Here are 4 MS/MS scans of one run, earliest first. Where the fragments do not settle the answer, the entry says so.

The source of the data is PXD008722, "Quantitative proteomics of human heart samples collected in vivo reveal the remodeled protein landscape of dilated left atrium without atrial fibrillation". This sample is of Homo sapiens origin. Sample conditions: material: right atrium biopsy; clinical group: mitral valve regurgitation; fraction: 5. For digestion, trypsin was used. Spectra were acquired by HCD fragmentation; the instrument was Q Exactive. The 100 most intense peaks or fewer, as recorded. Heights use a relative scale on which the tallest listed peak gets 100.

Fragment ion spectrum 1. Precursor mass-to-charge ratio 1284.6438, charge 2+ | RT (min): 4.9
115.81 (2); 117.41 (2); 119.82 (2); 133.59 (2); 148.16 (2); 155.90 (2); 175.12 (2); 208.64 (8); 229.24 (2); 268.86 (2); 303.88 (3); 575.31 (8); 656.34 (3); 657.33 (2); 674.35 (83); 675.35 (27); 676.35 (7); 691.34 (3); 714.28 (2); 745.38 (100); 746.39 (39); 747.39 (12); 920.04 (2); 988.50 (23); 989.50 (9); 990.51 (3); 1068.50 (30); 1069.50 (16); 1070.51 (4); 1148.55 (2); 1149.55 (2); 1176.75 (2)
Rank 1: no reliable match

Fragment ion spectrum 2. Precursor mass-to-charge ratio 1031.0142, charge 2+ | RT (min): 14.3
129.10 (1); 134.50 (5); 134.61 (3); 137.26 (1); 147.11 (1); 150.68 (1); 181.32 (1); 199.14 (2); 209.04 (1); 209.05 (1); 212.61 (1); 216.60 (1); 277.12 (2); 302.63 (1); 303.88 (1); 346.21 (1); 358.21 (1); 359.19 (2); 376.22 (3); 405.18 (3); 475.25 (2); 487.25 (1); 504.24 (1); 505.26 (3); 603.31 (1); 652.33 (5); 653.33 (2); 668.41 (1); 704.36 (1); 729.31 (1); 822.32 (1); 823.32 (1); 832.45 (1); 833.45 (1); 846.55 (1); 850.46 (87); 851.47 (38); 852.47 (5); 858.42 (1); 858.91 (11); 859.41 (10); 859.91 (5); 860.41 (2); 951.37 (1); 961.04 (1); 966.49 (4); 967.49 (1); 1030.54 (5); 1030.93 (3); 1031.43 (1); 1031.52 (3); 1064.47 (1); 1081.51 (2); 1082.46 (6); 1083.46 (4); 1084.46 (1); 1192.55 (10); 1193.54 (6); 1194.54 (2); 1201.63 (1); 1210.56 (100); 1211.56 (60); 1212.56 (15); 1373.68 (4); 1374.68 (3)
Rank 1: no peptide assigned

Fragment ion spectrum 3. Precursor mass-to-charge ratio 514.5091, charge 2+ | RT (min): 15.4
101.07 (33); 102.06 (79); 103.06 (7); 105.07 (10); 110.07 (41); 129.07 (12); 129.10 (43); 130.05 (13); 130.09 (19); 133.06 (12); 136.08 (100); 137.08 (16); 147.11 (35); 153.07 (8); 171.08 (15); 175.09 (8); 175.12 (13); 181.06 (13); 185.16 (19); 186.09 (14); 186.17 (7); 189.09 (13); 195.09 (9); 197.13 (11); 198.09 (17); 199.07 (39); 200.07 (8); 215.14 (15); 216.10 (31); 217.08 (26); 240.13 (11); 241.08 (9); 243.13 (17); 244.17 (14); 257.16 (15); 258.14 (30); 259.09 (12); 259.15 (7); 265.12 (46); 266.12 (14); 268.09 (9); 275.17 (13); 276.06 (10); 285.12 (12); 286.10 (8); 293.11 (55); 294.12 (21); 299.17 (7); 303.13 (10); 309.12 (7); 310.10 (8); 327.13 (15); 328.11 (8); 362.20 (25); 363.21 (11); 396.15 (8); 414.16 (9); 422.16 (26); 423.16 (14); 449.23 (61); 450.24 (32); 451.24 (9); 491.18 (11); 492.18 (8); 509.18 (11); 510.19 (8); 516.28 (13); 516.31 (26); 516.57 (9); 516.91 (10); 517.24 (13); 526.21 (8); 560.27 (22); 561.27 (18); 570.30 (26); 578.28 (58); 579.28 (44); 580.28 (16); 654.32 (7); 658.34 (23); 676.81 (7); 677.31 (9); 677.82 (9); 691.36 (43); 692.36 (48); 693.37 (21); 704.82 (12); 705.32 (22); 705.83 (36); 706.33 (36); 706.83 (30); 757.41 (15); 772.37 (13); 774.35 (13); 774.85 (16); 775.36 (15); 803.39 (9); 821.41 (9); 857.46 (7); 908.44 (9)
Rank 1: no peptide assigned

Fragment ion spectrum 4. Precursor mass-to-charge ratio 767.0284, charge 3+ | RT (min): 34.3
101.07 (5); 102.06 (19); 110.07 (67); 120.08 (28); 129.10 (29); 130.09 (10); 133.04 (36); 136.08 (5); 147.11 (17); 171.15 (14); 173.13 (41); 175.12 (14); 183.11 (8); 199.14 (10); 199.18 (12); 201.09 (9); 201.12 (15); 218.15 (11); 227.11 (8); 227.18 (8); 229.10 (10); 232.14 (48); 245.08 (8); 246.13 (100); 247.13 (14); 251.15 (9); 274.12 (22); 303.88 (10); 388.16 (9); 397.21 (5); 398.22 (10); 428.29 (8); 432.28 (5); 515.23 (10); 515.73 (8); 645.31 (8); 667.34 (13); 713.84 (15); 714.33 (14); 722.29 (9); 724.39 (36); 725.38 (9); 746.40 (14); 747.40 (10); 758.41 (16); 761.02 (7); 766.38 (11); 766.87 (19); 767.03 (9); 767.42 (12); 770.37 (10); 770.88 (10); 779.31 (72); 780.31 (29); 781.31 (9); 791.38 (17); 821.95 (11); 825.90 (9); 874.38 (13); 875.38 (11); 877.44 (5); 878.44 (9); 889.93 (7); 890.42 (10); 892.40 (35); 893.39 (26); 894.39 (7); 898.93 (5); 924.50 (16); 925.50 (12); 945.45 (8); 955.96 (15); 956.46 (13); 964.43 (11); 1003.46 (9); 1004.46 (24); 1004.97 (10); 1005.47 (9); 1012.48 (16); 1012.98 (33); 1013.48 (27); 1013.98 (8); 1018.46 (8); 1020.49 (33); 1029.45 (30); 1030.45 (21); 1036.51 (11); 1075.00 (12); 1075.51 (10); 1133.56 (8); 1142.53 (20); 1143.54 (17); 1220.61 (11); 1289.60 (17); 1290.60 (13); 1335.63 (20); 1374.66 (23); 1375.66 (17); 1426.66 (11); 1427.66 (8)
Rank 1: no peptide assigned